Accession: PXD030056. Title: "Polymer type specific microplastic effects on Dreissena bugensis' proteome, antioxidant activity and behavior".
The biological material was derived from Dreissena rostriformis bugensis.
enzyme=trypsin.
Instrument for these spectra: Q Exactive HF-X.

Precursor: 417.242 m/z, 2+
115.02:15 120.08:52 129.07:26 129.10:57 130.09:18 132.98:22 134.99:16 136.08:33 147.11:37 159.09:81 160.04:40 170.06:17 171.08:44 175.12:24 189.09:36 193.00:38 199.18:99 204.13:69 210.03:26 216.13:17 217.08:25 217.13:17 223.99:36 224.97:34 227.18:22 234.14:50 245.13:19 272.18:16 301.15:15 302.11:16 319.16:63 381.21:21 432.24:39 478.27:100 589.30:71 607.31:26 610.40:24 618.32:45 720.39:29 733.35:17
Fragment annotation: 147.11 is y1 +K, 234.14 is y2 +S, 381.21 is y3 +F, 478.27 is y4 +P, 607.31 is y5 +E, 720.39 is y6 +I, 227.18 is b2 +II, 129.10 is y1-H2O, 130.09 is y1-NH3, 216.13 is y2-H2O, 589.30 is y5-H2O, 199.18 is a2, 120.08 is immonium F
ID: IIEPFSK (confident)
Modified residues: none
Calculated mass: 832.4695 Da
Matched intensity: 41%
Measured neutral mass: 832.469 Da
Another precursor seems to contribute: TDWLDGK, 2+, precursor 417.70. Ions: 204.13 is y2, 217.08 is b2, 319.16 is y3, 432.24 is y4, 618.32 is y5, 733.35 is y6